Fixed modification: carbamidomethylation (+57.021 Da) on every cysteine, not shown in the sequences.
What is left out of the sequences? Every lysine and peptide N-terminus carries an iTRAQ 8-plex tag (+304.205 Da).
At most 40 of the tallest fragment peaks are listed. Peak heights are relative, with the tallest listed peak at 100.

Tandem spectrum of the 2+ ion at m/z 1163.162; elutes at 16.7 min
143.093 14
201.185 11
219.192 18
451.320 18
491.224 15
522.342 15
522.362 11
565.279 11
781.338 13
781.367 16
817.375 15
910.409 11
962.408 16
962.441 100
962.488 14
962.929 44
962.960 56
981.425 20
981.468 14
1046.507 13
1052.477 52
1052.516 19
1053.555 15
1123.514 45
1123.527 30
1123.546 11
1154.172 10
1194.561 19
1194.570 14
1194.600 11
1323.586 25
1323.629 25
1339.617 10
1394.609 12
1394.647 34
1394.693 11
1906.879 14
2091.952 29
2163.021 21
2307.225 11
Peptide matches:
* GSALSALQGTNDEIGRK [0.60]
Neutral mass: 2324.309 Da
Ion assignments: 451.320 is y1

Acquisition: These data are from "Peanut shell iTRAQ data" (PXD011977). Species of origin: Arachis hypogaea. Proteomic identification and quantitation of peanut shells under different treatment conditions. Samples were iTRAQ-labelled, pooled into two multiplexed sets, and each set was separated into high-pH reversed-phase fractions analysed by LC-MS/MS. Sample details: run type: fraction series; material: shell; extract: high-pH reversed-phase peptide fraction; itraq channels: mixed treatment conditions. Protease for the digest: trypsin. MS used: TripleTOF 5600.